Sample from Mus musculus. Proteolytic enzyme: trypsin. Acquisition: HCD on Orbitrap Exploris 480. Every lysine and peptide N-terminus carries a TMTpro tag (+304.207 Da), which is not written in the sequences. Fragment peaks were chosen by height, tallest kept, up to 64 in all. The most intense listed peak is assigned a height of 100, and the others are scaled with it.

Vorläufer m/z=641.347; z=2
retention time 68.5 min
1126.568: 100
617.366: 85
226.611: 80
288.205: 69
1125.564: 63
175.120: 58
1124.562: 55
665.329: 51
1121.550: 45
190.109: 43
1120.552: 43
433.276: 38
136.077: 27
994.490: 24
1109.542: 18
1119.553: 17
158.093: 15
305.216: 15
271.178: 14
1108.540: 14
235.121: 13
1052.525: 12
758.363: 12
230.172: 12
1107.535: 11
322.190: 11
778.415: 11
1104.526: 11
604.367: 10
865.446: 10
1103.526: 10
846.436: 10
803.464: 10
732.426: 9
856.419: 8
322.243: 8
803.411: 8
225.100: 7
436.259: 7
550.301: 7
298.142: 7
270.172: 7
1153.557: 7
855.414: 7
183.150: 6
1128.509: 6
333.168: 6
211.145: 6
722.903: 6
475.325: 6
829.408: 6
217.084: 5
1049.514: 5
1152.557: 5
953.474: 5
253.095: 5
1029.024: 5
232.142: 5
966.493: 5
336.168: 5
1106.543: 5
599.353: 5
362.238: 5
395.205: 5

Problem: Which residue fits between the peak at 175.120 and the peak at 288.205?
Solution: The match is leucine or isoleucine (L/I): gap 113.085, residue mass 113.084.

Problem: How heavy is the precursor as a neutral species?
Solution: The m/z less the proton mass (1.00728), all multiplied by 2, is 1280.679 Da.

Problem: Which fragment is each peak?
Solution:
| m/z | ion |
|---|---|
| 158.093 | y1-NH3 |
| 175.120 | y1 |
| 271.178 | y2-NH3 |
| 288.205 | y2 |
| 305.216 | tag ion |
| 436.259 | b1 |
| 550.301 | b2 |
| 599.353 | y5-H2O |
| 617.366 | y5 |
| 665.329 | b3 |
| 778.415 | b4 |
| 829.408 | y7-NH3 |
| 846.436 | y7 |
| 865.446 | b5 |
| 966.493 | a6 |
| 994.490 | b6 |

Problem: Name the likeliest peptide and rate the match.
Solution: MNDLSEIR [very high, 99%]

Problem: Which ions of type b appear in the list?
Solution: b1, b2, b3, b4, b5 and b6.

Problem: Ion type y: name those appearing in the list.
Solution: y1, y2, y5 and y7.

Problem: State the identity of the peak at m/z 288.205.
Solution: m/z 288.205 is due to y2, that is, the last 2 residues (IR), charge 1+.